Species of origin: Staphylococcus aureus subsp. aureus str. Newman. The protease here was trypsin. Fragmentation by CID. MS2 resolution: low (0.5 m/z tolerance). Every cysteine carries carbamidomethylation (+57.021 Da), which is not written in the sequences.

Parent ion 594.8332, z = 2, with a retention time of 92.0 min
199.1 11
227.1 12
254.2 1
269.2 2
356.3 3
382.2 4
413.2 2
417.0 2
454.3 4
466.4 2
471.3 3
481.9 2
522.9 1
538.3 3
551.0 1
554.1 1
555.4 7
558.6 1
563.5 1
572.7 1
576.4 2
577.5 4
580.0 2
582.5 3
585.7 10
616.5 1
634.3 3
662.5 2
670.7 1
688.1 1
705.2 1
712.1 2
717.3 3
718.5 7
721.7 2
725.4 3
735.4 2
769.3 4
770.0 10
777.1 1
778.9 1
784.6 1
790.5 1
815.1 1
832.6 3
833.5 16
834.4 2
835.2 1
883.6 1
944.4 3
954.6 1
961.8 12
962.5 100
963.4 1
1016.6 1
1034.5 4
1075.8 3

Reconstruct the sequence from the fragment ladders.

The neutral mass is 1187.652 Da for the 2+ precursor at m/z 594.8332.

y series read C-terminus first; origin at water plus a proton (19.018):
y 254.2: +235.2 = a gap, left open
y 555.4: +301.2 = a gap that fits D + W (order open)
y 718.5: +163.1 = Y
y 833.5: +115.0 = D
y 962.5: +129.0 = E
y 1075.8: +113.3 = L/I
From the last y ion to the intact peptide (MH+): 112.9 = L/I

b ladder from the N-terminus, baseline proton = 1.007:
b2 227.1: +226.1 = a gap that fits E + P, or L/I + L/I (order open)
b3 356.3: +129.2 = E
b4 471.3: +115.0 = D
b5 634.3: +163.0 = Y
b 1034.5: +400.2 = a gap, left open
From: last b ion; to: whole peptide (MH+ - H2O); difference: 136.1 = a gap, left open

The complement of y 254.2 lies 99.0 from b 1034.5: V

So far the sequence reads LLEDY[gap 301.2]V[gap 136.1], with masses in place of the unread parts. Mass does not tell L from I, so L stands for either.

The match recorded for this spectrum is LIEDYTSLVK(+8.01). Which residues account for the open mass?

301.2: TSL, 301.164 by calculation
136.1: K(+8.01), 136.109 by calculation
Total: 1187.653 Da calculated, 1187.652 Da from the precursor.

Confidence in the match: very strong
Peak identities: 962.5 y8, 833.5 y7, 227.1 b2, 199.1 a2, 585.7 prec-H2O++, 555.4 y5, 718.5 y6, 1034.5 b9, 944.4 y8-H2O, 717.3 b6-H2O, 356.3 b3, 471.3 b4, 1075.8 y9, 634.3 b5, 834.4 y7 isotope, 254.2 y2, 963.4 y8 isotope